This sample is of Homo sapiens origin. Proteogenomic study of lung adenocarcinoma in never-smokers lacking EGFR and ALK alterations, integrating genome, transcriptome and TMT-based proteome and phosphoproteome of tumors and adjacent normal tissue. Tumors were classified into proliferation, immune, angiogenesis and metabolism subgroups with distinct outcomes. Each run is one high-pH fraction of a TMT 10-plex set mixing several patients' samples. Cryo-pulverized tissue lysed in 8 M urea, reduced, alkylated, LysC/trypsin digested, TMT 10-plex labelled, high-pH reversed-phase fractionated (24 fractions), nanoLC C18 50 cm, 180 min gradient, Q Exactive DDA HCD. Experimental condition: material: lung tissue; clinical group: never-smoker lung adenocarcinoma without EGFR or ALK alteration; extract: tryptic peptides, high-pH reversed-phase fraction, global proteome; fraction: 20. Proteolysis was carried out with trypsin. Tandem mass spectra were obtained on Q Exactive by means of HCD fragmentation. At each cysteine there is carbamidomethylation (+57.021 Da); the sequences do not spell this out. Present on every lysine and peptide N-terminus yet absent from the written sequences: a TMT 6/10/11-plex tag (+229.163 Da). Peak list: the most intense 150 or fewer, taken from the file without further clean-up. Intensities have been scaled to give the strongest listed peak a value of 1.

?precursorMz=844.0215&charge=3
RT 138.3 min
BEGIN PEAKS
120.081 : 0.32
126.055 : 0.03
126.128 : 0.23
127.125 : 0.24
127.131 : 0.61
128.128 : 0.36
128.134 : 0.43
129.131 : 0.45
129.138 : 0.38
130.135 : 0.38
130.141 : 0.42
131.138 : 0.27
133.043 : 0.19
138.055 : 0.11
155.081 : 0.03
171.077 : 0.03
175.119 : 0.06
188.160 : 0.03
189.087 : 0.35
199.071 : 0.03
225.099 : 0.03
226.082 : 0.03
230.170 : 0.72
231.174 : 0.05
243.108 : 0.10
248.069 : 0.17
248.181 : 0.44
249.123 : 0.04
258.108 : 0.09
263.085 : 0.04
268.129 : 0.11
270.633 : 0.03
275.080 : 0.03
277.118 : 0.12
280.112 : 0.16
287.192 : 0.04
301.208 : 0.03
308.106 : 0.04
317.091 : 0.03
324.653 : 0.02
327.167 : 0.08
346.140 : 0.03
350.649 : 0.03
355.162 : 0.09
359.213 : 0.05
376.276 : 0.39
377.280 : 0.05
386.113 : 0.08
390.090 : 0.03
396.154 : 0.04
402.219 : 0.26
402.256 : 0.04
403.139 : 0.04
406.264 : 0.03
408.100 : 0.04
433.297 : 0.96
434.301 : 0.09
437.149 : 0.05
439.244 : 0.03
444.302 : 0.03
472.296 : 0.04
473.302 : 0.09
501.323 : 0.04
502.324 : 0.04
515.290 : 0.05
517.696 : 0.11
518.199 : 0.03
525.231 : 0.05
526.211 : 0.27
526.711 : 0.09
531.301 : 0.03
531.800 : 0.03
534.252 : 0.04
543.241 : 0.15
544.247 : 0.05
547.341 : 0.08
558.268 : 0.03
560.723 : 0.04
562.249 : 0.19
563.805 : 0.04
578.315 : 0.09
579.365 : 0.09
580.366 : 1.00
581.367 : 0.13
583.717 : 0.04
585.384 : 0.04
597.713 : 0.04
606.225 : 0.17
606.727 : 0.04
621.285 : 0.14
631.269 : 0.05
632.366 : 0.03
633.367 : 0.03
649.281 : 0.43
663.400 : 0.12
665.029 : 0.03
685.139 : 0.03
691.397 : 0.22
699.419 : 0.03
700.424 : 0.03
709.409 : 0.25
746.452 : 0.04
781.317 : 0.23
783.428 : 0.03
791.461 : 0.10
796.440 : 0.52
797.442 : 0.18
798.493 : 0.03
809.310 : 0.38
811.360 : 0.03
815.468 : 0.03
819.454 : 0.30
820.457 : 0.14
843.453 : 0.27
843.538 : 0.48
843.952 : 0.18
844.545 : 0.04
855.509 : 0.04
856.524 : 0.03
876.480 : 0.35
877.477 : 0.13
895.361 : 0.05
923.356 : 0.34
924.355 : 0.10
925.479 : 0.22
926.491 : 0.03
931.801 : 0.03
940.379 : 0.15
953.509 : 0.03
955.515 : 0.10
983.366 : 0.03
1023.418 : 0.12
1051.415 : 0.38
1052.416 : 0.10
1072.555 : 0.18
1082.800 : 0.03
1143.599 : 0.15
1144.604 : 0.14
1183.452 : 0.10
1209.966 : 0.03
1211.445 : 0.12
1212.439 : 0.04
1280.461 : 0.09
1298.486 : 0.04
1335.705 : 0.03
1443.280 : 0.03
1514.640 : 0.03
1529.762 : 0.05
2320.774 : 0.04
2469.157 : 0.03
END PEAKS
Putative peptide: GDCSCNQCSCFESEFGK 0.99
Modified residues: only the fixed ones | Theoretical neutral mass: 2529.0435 Da | Intensity explained: 65% | Backbone bonds with an ion: 16 of 16 | From protein: Integrin beta-5 (ITGB5, P18084) | Residues: 526-542 | Protein's organism: Homo sapiens | Order not fixed by the main ion series: none
Assignments: 120.081 (immonium F); 126.128 (reporter ion); 127.125 (reporter ion); 127.131 (reporter ion); 128.128 (reporter ion); 128.134 (reporter ion); 129.131 (reporter ion); 129.138 (reporter ion); 130.135 (reporter ion); 130.141 (reporter ion); 131.138 (reporter ion); 133.043 (immonium C(cam)); 230.170 (intact tag); 231.174 (intact tag M+1); 243.108 (int(NQ)); 248.069 (int(CS)); 249.123 (int(FE-CO)); 275.080 (int(CN)); 277.118 (int(FE)); 280.112 (int(CF-CO)); 287.192 (b1); 308.106 (int(CF)); 376.276 (y1); 377.280 (y1 M+1); 390.090 (int(CSC-H2O)); 402.219 (b2); 403.139 (int(CNQ)); 408.100 (int(CSC)); 433.297 (y2); 434.301 (y2 M+1); 437.149 (int(CFE)); 534.252 (a3); 562.249 (b3); 580.366 (y3); 581.367 (y3 M+1); 621.285 (a4); 631.269 (b4-H2O); 649.281 (b4); 691.397 (y4-H2O); 709.409 (y4); 781.317 (a5); 796.440 (y5); 797.442 (y5 M+1); 809.310 (b5); 895.361 (a6); 923.356 (b6); 924.355 (b6 M+1); 925.479 (y6); 926.491 (y6 M+1); 1023.418 (a7); 1051.415 (b7); 1052.416 (b7 M+1); 1072.555 (y7); 1183.452 (a8); 1211.445 (b8); 1212.439 (b8 M+1); 1280.461 (b9-H2O); 1298.486 (b9)